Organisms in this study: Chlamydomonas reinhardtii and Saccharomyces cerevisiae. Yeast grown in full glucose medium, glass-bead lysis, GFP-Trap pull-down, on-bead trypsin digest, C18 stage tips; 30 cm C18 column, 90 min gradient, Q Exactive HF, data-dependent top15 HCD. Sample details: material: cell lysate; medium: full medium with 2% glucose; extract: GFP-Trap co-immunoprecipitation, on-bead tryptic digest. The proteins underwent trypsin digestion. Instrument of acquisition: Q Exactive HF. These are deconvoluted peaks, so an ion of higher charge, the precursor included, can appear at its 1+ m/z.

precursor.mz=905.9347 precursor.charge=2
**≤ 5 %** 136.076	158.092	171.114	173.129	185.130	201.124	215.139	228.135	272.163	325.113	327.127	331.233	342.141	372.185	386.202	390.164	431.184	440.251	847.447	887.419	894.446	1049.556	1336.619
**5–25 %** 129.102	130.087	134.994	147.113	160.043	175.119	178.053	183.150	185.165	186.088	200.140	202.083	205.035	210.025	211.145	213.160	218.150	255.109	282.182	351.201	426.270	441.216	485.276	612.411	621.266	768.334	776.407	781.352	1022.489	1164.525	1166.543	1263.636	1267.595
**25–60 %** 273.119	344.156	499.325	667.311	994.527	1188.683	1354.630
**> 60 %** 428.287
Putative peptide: GSQAISTGSGALNPEYMK
Probability correct: 0.99
Modified residues: none
Elemental formula: C76H123N21O28S
Theoretical neutral mass: 1809.8567 Da
Mass error: -1.0 ppm
Intensity explained: 32%
Bonds covered: 11 of 17
Protein match: Exportin-1 (CRM1, P30822)
Position in protein: 394-411
Order not shown by the fragments: G1-Q3, G8-S9, G10-A11, P14-E15, Y16-M17
Peak annotations: y1-H2O 129.102; y1-NH3 130.087; imm Y 136.076; y1 147.113; int GSG 202.083; b3-H2O 255.109; b3 273.119; b4-NH3 327.127; b4 344.156; int PEY 390.164; y3 441.216; y5 667.311; y6 781.352; y7 894.446; y9 1022.489; y11 1166.543; y12 1267.595; y13-H2O 1336.619; y13 1354.630